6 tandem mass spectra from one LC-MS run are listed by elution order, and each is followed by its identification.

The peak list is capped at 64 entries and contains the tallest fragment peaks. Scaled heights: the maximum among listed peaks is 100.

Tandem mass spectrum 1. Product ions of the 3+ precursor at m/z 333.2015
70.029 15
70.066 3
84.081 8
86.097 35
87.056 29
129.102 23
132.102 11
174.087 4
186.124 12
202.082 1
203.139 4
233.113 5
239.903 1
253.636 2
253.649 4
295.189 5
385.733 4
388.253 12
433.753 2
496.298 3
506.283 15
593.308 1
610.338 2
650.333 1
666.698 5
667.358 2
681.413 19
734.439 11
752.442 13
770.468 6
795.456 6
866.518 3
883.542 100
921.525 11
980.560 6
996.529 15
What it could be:
1. NPRGGKGKAL (prob. 0.98)
Modified residues: none
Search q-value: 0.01
Protein match: Sphingosine kinase 1 (SPHK1, Q9NYA1)
Order not fixed by the main ion series: P2-K6
Annotation:
70.029 15 unassigned
70.066 3 imm. P
84.081 8 imm. K-NH3
86.097 35 imm. L/I
87.056 29 a1
129.102 23 unassigned
132.102 11 y1
174.087 4 unassigned
186.124 12 int(GK)
202.082 1 unassigned
203.139 4 y2
233.113 5 b5-NH3++
239.903 1 unassigned
253.636 2 unassigned
253.649 4 unassigned
295.189 5 y9+++
385.733 4 unassigned
388.253 12 y4
433.753 2 b9++
496.298 3 int(PRGGK)
506.283 15 unassigned
593.308 1 b6-NH3
610.338 2 b6
650.333 1 b7-NH3
666.698 5 unassigned
667.358 2 b7
681.413 19 unassigned
734.439 11 unassigned
752.442 13 unassigned
770.468 6 unassigned
795.456 6 b8
866.518 3 y9-NH3
883.542 100 y9
921.525 11 unassigned
980.560 6 unassigned
996.529 15 unassigned

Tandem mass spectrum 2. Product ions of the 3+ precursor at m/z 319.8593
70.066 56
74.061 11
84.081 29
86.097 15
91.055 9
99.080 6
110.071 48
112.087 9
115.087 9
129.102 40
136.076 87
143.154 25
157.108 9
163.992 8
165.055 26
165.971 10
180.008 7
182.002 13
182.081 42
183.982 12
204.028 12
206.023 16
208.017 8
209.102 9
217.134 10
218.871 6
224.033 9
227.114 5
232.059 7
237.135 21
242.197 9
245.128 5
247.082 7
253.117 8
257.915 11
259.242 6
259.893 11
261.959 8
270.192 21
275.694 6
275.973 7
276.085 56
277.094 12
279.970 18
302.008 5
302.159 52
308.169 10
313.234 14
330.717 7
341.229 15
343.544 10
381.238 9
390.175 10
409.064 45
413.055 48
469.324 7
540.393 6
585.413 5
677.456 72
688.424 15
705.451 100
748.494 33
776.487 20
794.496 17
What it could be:
1. RLAKVHAY (prob. 0.99)
Modified residues: none
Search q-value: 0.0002
Order not fixed by the main ion series: R1-L2
Annotation:
70.066 56 unassigned
74.061 11 unassigned
84.081 29 imm. K-NH3
86.097 15 imm. L/I
91.055 9 unassigned
99.080 6 unassigned
110.071 48 imm. H
112.087 9 imm. R-NH3
115.087 9 unassigned
129.102 40 unassigned
136.076 87 imm. Y
143.154 25 unassigned
157.108 9 unassigned
163.992 8 unassigned
165.055 26 unassigned
165.971 10 unassigned
180.008 7 unassigned
182.002 13 unassigned
182.081 42 y1
183.982 12 unassigned
204.028 12 unassigned
206.023 16 unassigned
208.017 8 unassigned
209.102 9 unassigned
217.134 10 unassigned
218.871 6 unassigned
224.033 9 unassigned
227.114 5 unassigned
232.059 7 unassigned
237.135 21 unassigned
242.197 9 a2
245.128 5 y4++
247.082 7 unassigned
253.117 8 y2
257.915 11 unassigned
259.242 6 unassigned
259.893 11 unassigned
261.959 8 unassigned
270.192 21 b2
275.694 6 b5-H2O++
275.973 7 unassigned
276.085 56 unassigned
277.094 12 unassigned
279.970 18 unassigned
302.008 5 unassigned
302.159 52 unassigned
308.169 10 int(VHA)
313.234 14 a3
330.717 7 unassigned
341.229 15 b3
343.544 10 unassigned
381.238 9 unassigned
390.175 10 y3
409.064 45 unassigned
413.055 48 unassigned
469.324 7 b4
540.393 6 unassigned
585.413 5 unassigned
677.456 72 a6
688.424 15 b6-NH3
705.451 100 b6
748.494 33 a7
776.487 20 b7
794.496 17 unassigned

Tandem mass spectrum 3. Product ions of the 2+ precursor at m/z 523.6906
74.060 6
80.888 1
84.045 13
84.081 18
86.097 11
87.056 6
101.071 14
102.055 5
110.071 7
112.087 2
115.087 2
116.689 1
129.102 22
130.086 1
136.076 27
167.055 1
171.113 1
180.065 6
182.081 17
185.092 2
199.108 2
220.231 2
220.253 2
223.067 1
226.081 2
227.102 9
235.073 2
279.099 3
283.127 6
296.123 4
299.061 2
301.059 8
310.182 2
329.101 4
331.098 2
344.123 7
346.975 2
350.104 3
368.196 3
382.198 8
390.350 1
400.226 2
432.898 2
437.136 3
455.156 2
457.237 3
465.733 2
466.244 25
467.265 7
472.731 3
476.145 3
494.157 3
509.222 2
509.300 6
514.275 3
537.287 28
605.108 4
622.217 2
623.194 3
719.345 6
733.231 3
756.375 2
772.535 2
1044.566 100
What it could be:
1. M(ox)SDSGEQNY (prob. 0.90)
Modified residues: oxidation on M1
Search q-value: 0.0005
Protein match: Transformer-2 protein homolog beta (TRA2B, P62995)
Order not fixed by the main ion series: M1-S2
Annotation:
74.060 6 unassigned
80.888 1 unassigned
84.045 13 imm. E-H2O
84.081 18 unassigned
86.097 11 unassigned
87.056 6 imm. N
101.071 14 imm. Q
102.055 5 imm. E
110.071 7 unassigned
112.087 2 unassigned
115.087 2 unassigned
116.689 1 unassigned
129.102 22 unassigned
130.086 1 unassigned
136.076 27 imm. Y
167.055 1 unassigned
171.113 1 unassigned
180.065 6 unassigned
182.081 17 y1
185.092 2 unassigned
199.108 2 unassigned
220.231 2 unassigned
220.253 2 unassigned
223.067 1 unassigned
226.081 2 unassigned
227.102 9 unassigned
235.073 2 b2
279.099 3 y2-NH3
283.127 6 unassigned
296.123 4 y2
299.061 2 unassigned
301.059 8 unassigned
310.182 2 unassigned
329.101 4 unassigned
331.098 2 unassigned
344.123 7 unassigned
346.975 2 unassigned
350.104 3 b3
368.196 3 unassigned
382.198 8 unassigned
390.350 1 unassigned
400.226 2 unassigned
432.898 2 unassigned
437.136 3 b4
455.156 2 unassigned
457.237 3 unassigned
465.733 2 unassigned
466.244 25 unassigned
467.265 7 unassigned
472.731 3 unassigned
476.145 3 b5-H2O
494.157 3 b5
509.222 2 unassigned
509.300 6 unassigned
514.275 3 unassigned
537.287 28 unassigned
605.108 4 unassigned
622.217 2 unassigned
623.194 3 b6
719.345 6 unassigned
733.231 3 unassigned
756.375 2 unassigned
772.535 2 unassigned
1044.566 100 unassigned

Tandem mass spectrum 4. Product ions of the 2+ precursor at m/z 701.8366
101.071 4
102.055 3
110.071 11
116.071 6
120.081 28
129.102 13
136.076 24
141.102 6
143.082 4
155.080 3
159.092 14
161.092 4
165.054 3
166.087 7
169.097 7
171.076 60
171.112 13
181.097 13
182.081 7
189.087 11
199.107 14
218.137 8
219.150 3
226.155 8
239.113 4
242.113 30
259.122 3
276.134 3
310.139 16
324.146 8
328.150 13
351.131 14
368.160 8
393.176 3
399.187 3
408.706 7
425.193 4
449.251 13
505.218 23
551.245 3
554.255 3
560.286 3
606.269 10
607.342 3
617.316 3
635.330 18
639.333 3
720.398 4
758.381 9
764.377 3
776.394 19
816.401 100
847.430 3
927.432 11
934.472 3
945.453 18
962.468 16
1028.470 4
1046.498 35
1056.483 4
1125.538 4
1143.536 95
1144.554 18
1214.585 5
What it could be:
1. STAPTEPLTHWY (prob. 0.99)
Modified residues: none
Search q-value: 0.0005
Protein match: Histone-arginine methyltransferase CARM1 (CARM1, Q86X55)
Order not fixed by the main ion series: S1-T2, P7-L8
Annotation:
101.071 4 unassigned
102.055 3 imm. E
110.071 11 imm. H
116.071 6 unassigned
120.081 28 unassigned
129.102 13 unassigned
136.076 24 imm. Y
141.102 6 int(AP-CO)
143.082 4 unassigned
155.080 3 unassigned
159.092 14 imm. W
161.092 4 a2
165.054 3 unassigned
166.087 7 unassigned
169.097 7 int(AP)
171.076 60 b2-H2O
171.112 13 int(PT-CO)
181.097 13 int(PT-H2O)
182.081 7 y1
189.087 11 b2
199.107 14 int(PT)
218.137 8 unassigned
219.150 3 unassigned
226.155 8 unassigned
239.113 4 int(TH)
242.113 30 b3-H2O
259.122 3 unassigned
276.134 3 unassigned
310.139 16 int(PTE-H2O)
324.146 8 int(HW)
328.150 13 int(PTE)
351.131 14 unassigned
368.160 8 y2
393.176 3 unassigned
399.187 3 int(APTE)
408.706 7 y6++
425.193 4 int(THW)
449.251 13 int(PLTH)
505.218 23 y3
551.245 3 unassigned
554.255 3 unassigned
560.286 3 unassigned
606.269 10 y4
607.342 3 unassigned
617.316 3 unassigned
635.330 18 int(PLTHW)
639.333 3 int(PTEPLT)
720.398 4 unassigned
758.381 9 unassigned
764.377 3 unassigned
776.394 19 unassigned
816.401 100 y6
847.430 3 unassigned
927.432 11 y7-H2O
934.472 3 unassigned
945.453 18 y7
962.468 16 unassigned
1028.470 4 y8-H2O
1046.498 35 y8
1056.483 4 unassigned
1125.538 4 y9-H2O
1143.536 95 y9
1144.554 18 unassigned
1214.585 5 y10

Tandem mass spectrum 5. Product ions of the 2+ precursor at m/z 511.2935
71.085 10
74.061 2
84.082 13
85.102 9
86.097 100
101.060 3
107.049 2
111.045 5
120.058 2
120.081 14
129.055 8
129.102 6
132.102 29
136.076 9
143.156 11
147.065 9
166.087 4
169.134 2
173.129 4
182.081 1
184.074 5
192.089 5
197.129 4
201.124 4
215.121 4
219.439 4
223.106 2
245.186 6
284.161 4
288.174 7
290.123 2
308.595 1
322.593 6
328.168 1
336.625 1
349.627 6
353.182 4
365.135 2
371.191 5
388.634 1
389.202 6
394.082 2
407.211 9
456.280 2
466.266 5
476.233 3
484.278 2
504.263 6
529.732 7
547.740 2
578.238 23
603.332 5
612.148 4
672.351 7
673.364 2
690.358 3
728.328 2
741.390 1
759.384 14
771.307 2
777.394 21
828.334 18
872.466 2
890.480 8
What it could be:
1. KFMPVSSLI (prob. 0.98)
Modified residues: none
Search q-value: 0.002
Protein match: pre-rRNA 2'-O-ribose RNA methyltransferase FTSJ3 (FTSJ3, Q8IY81)
Order not fixed by the main ion series: K1-M3
Annotation:
71.085 10 unassigned
74.061 2 unassigned
84.082 13 imm. K-NH3
85.102 9 unassigned
86.097 100 imm. L/I
101.060 3 unassigned
107.049 2 unassigned
111.045 5 unassigned
120.058 2 unassigned
120.081 14 imm. F
129.055 8 unassigned
129.102 6 unassigned
132.102 29 y1
136.076 9 unassigned
143.156 11 unassigned
147.065 9 unassigned
166.087 4 unassigned
169.134 2 int(PV-CO)
173.129 4 int(SL-CO)
182.081 1 unassigned
184.074 5 unassigned
192.089 5 unassigned
197.129 4 int(PV)
201.124 4 int(SL)
215.121 4 unassigned
219.439 4 unassigned
223.106 2 unassigned
245.186 6 y2
284.161 4 int(PVS)
288.174 7 unassigned
290.123 2 unassigned
308.595 1 unassigned
322.593 6 unassigned
328.168 1 int(MPV)
336.625 1 unassigned
349.627 6 unassigned
353.182 4 unassigned
365.135 2 unassigned
371.191 5 int(PVSS)
388.634 1 unassigned
389.202 6 b7++
394.082 2 unassigned
407.211 9 b3
456.280 2 unassigned
466.266 5 unassigned
476.233 3 unassigned
484.278 2 int(PVSSL)
504.263 6 b4
529.732 7 unassigned
547.740 2 unassigned
578.238 23 unassigned
603.332 5 b5
612.148 4 unassigned
672.351 7 b6-H2O
673.364 2 unassigned
690.358 3 b6
728.328 2 unassigned
741.390 1 unassigned
759.384 14 b7-H2O
771.307 2 unassigned
777.394 21 b7
828.334 18 unassigned
872.466 2 b8-H2O
890.480 8 b8

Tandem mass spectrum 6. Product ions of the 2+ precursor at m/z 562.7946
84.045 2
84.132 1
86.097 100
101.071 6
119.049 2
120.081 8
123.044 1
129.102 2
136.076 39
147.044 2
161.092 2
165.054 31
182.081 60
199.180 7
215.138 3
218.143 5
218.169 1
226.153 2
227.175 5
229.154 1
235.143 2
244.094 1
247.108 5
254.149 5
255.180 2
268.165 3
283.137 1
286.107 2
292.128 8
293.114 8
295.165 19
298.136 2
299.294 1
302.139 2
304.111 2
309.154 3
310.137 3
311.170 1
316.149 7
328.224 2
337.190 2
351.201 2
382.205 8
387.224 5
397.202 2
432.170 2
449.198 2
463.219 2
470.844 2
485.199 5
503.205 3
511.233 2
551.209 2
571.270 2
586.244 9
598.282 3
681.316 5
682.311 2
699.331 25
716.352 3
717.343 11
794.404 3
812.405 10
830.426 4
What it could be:
1. TSDQATLLLY (prob. 0.99)
Modified residues: none
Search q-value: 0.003
Protein match: Dymeclin (DYM, Q7RTS9)
Order not fixed by the main ion series: T1-D3, T6-L7
Annotation:
84.045 2 imm. Q-NH3
84.132 1 unassigned
86.097 100 imm. L/I
101.071 6 imm. Q
119.049 2 unassigned
120.081 8 unassigned
123.044 1 unassigned
129.102 2 unassigned
136.076 39 imm. Y
147.044 2 unassigned
161.092 2 a2
165.054 31 unassigned
182.081 60 y1
199.180 7 int(LL-CO)
215.138 3 int(TL)
218.143 5 unassigned
218.169 1 unassigned
226.153 2 unassigned
227.175 5 int(LL)
229.154 1 unassigned
235.143 2 unassigned
244.094 1 int(DQ)
247.108 5 unassigned
254.149 5 unassigned
255.180 2 unassigned
268.165 3 unassigned
283.137 1 unassigned
286.107 2 b3-H2O
292.128 8 unassigned
293.114 8 unassigned
295.165 19 y2
298.136 2 unassigned
299.294 1 unassigned
302.139 2 unassigned
304.111 2 b3
309.154 3 unassigned
310.137 3 unassigned
311.170 1 unassigned
316.149 7 unassigned
328.224 2 int(TLL)
337.190 2 unassigned
351.201 2 unassigned
382.205 8 unassigned
387.224 5 unassigned
397.202 2 unassigned
432.170 2 b4
449.198 2 unassigned
463.219 2 unassigned
470.844 2 unassigned
485.199 5 b5-H2O
503.205 3 b5
511.233 2 unassigned
551.209 2 unassigned
571.270 2 unassigned
586.244 9 b6-H2O
598.282 3 unassigned
681.316 5 unassigned
682.311 2 unassigned
699.331 25 b7-H2O
716.352 3 unassigned
717.343 11 b7
794.404 3 unassigned
812.405 10 b8-H2O
830.426 4 b8

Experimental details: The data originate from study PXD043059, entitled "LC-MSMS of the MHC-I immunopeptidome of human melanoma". The sample is from Homo sapiens. Keep in mind that nobody digested this sample with a protease before measuring it. MS instrument: orbitrap.